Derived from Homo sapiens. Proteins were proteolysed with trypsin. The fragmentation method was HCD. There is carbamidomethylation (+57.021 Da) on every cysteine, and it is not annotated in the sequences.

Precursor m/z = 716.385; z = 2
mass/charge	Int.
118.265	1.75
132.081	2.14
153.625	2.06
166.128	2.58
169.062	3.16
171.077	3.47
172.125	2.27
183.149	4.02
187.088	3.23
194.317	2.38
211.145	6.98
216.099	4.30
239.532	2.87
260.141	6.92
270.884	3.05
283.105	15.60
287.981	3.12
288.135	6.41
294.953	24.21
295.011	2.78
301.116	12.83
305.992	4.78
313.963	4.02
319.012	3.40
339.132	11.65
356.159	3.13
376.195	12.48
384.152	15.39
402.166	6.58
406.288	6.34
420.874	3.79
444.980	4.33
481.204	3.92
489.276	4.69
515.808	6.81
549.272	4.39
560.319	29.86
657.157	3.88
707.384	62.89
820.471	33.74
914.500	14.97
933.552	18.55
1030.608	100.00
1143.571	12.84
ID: EGNTPLLFAINSR
Reliability: 99%
Modified residues: none; Molecular formula: C63H102N18O20; Intensity explained: 70%; Backbone bonds with an ion: 8 of 12
Annotation: 376.195 = y3 | 489.276 = y4 | 560.319 = y5 | 707.384 = y6 | 820.471 = y7 | 933.552 = y8 | 1030.608 = y9 | 515.808 = y9²⁺ | 301.116 = b3 | 402.166 = b4 | 169.062 = b2-H2O | 283.105 = b3-H2O | 384.152 = b4-H2O | 481.204 = b5-H2O | 183.149 = internal PL-CO | 211.145 = internal PL | 216.099 = internal NT